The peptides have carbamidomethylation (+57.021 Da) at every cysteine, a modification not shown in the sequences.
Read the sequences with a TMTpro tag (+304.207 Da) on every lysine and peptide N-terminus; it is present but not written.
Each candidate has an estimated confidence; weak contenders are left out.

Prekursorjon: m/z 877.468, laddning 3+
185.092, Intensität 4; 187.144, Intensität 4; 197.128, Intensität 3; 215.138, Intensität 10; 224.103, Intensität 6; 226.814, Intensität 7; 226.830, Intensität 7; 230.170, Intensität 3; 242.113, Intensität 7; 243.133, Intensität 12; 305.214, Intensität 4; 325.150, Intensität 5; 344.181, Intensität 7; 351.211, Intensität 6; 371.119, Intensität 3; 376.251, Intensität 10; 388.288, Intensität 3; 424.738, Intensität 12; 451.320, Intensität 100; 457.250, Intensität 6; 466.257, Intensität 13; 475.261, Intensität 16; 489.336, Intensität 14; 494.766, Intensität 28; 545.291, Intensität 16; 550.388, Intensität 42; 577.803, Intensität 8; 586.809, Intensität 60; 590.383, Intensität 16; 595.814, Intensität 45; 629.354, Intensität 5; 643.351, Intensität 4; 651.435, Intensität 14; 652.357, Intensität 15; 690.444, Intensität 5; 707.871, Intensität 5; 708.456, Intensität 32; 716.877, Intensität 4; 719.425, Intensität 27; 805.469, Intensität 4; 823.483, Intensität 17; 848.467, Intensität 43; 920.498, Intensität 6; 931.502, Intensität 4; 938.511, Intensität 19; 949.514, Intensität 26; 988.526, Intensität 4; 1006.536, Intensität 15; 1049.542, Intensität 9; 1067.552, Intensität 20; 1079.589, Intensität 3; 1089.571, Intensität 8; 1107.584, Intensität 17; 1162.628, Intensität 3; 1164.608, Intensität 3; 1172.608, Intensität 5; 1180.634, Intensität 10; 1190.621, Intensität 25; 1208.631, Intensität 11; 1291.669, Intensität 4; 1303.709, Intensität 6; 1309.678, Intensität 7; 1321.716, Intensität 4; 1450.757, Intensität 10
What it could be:
* ALTEETGTTIEIEDDGTVK (prob. 99%)
Modified residues: only the fixed ones
Chemical formula: C100[13C]14H190N22[15N]4O43
Matched intensity: 66%
Cleavages seen: 18 of 18
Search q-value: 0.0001
Observed mass: 2629.382 Da
Order not shown by the fragments: none
Fragment annotation: LT-CO internal = 187.144 | LT-H2O internal = 197.128 | LT internal = 215.138 | IE internal = 243.133 | intact tag = 305.214 | LTE internal = 344.181 | b1 = 376.251 | y1 = 451.320 | b2 = 489.336 | y2 = 550.388 | b3 = 590.383 | y3 = 651.435 | y4-H2O = 690.444 | y4 = 708.456 | b4 = 719.425 | y5-H2O = 805.469 | y5 = 823.483 | b5 = 848.467 | y6-H2O = 920.498 | b6-H2O = 931.502 | y6 = 938.511 | b6 = 949.514 | b7-H2O = 988.526 | b7 = 1006.536 | y7-H2O = 1049.542 | y7 = 1067.552 | a8 = 1079.589 | b8-H2O = 1089.571 | b8 = 1107.584 | y8-H2O = 1162.628 | y8 = 1180.634 | b9-H2O = 1190.621 | b9 = 1208.631 | y9-H2O = 1291.669 | b10-H2O = 1303.709 | y9 = 1309.678 | b10 = 1321.716 | b11 = 1450.757

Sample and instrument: Proteins were cut into peptides with trypsin. Acquisition was done on Orbitrap Fusion Lumos.